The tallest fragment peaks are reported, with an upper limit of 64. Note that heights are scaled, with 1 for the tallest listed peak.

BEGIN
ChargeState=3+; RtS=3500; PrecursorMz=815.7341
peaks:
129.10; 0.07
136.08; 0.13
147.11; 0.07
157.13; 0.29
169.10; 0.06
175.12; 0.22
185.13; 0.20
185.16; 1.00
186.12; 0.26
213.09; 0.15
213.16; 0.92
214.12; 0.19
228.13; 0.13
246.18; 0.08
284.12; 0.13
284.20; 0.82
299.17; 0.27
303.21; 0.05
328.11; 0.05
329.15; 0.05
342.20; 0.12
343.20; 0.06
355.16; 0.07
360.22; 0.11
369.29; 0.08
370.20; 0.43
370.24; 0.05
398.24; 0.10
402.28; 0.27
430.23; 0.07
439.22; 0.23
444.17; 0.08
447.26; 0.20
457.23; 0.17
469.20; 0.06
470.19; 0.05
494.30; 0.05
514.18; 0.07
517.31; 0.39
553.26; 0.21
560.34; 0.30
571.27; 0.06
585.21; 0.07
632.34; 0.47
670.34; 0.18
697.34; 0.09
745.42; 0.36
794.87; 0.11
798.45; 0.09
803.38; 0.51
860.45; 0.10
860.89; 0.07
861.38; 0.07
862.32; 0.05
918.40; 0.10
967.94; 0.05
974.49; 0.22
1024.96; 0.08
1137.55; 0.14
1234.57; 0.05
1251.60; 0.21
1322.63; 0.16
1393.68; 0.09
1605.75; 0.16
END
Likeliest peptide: VIAINVDDPDAANYNDIN[Deamidated]DVKR
Confidence: 99%
Chemical formula: C104H165N29O39
Monoisotopic mass: 2444.1819 Da
Precursor error: -0.6 ppm
Explained intensity: 75%
Bond coverage: 19 of 21
Protein match: Inorganic pyrophosphatase (PPA1, Q15181)
Residues: 156-177
Precursor neutral mass: 2444.180 Da
Peak annotations: a2 (185.16) | b2 (213.16) | b3 (284.20) | y14^2+ (803.38) | y5 (632.34) | y4 (517.31) | y6 (745.42) | internal IA-CO (157.13) | internal AIN (299.17) | y3 (402.28) | internal NV-CO (186.12) | y1 (175.12) | y8 (974.49) | y10 (1251.60) | internal IA (185.13) | internal NV (214.12) | y11 (1322.63) | y14 (1605.75) | internal DP (213.09) | y9 (1137.55) | imm(Y) (136.08) | internal IN (228.13) | internal PDA (284.12) | y14-NH3^2+ (794.87) | y7 (860.45) | internal AINV (398.24) | y16^2+ (918.40) | y12^2+ (697.34) | y12 (1393.68) | internal NVDD (444.17) | y18^2+ (1024.96) | y15^2+ (860.89) | internal PDAA (355.16) | internal DVK (343.20) | internal PDAAN (469.20) | b5-NH3 (494.30) | y10-NH3 (1234.57) | internal NVD (329.15) | internal DDP (328.11) | y17^2+ (967.94) | y2 (303.21)

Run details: This one is from Homo sapiens. Androgen-sensitive VCaP prostate cancer cells were stimulated with the synthetic androgen R1881 and treated with the AR antagonist darolutamide, and profiled by label-free proteomics at two time points. The study compares protein responses with transcript responses to androgen stimulation and AR inhibition. VCaP cells lysed in 5% SDS, trypsin digestion (S-trap), high-pH reverse phase fractionation into 6 fractions, 2 h nanoLC-MS/MS on Q Exactive Plus, label-free quantification with MaxQuant. Experimental condition: strain: VCaP; material: prostate cancer cell line. Digestion: trypsin. Spectra from Q Exactive Plus, fragmentation method HCD.